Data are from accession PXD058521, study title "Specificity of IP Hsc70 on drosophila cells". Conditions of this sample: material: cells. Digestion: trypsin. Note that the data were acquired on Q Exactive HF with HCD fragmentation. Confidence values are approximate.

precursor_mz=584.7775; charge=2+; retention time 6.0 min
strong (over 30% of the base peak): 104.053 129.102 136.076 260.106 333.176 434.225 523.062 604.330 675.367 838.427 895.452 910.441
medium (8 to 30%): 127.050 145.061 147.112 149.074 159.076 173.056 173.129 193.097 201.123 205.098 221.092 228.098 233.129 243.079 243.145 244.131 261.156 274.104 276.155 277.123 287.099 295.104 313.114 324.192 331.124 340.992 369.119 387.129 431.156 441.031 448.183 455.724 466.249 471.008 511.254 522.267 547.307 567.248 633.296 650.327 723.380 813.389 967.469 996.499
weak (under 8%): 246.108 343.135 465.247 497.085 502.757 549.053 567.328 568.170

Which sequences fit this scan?
GDTGYAGLTGEK (0.99)

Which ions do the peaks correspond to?
y1 +K = 147.112; y2 +E = 276.155; y3 +G = 333.176; y4 +T = 434.225; y5 +L = 547.307; y6 +G = 604.330; y7 +A = 675.367; y8 +Y = 838.427; y9 +G = 895.452; y10 +T = 996.499; b2 +GD = 173.056; b3 +T = 274.104; b4 +G = 331.124; y1-H2O = 129.102; b4-H2O = 313.114; a2 = 145.061; a3 = 246.108; int TG = 159.076; int GY-CO = 193.097; int GY = 221.092; immonium Y = 136.076

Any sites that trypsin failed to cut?
No.

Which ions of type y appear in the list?
y1, y2, y3, y4, y5, y6, y7, y8, y9 and y10.